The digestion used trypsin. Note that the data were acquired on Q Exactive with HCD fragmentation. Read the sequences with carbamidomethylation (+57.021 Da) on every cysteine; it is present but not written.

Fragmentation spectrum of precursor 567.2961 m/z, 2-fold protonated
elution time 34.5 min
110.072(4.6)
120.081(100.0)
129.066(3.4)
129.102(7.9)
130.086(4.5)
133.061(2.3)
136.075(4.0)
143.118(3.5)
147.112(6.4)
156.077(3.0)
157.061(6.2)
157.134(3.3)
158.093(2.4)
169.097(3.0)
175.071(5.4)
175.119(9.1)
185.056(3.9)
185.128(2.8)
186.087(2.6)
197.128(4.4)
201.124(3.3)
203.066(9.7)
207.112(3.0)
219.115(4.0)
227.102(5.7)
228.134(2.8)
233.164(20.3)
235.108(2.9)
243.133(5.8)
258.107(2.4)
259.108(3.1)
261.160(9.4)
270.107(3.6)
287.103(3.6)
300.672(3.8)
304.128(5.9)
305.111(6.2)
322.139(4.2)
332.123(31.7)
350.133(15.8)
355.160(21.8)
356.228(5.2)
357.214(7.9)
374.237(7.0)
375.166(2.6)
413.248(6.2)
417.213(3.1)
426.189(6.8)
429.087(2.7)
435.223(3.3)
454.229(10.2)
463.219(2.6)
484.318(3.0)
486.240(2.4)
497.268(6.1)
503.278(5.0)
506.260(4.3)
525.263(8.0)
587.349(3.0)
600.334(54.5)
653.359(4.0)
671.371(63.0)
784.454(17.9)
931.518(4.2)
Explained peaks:
147.11  y1
374.24  y3
503.28  y4
600.33  y5
300.67  y5 2+
671.37  y6
784.45  y7
931.52  y8
203.07  b2
350.13  b3
463.22  b4
129.10  y1-H2O
130.09  y1-NH3
356.23  y3-H2O
357.21  y3-NH3
653.36  y6-H2O
185.06  b2-H2O
332.12  b3-H2O
175.07  a2
322.14  a3
435.22  a4
157.13  internal IA-CO
169.10  internal AP
185.13  internal IA
207.11  internal SF-CO
227.10  internal PE
228.13  internal QV
233.16  internal FI-CO
235.11  internal SF
258.11  internal EQ
261.16  internal FI
355.16  internal PEQ
454.23  internal PEQV
120.08  Imm-F
Top candidate: N[Deamidated]SFIAPEQVK
Estimated confidence: 0.99
Calculated monoisotopic mass: 1132.5764 Da | Explained intensity: 78% | Measured neutral mass: 1132.578 Da | Order not shown by the fragments: N1-S2, Q8-V9